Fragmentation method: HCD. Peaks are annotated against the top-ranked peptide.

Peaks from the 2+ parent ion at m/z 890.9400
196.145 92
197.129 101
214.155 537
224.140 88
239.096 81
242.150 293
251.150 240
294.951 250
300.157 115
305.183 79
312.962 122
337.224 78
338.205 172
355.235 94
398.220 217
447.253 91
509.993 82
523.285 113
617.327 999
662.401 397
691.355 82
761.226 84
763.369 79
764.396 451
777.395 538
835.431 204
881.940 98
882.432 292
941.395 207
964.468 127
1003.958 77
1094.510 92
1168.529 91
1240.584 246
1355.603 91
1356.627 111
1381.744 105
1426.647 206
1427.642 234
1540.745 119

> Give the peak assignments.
{"y6": 617.327, "a2": 214.155, "y7": 764.396, "b2": 242.150, "precursor-17^2": 882.432, "y11": 1240.584, "y13 iso1": 1427.642, "y13": 1426.647, "y8": 835.431, "b3-17": 338.205, "y9": 964.468, "LAD internal": 300.157, "b5-18": 523.285, "precursor-18^2": 881.940, "b3": 355.235, "y12": 1355.603, "b2-18": 224.140, "y3": 305.183, "b3-18": 337.224}

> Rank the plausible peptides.
QILADFEEAFPSQGTK (prob. 0.99)

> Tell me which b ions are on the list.
b2 and b3.

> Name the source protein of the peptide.
Vacuolar protein sorting-associated protein 53 homolog (VPS53, Q5VIR6), residues 214 to 229.

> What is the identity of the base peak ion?
m/z 617.327 is y6: the last 6 residues (PSQGTK), charge 1+.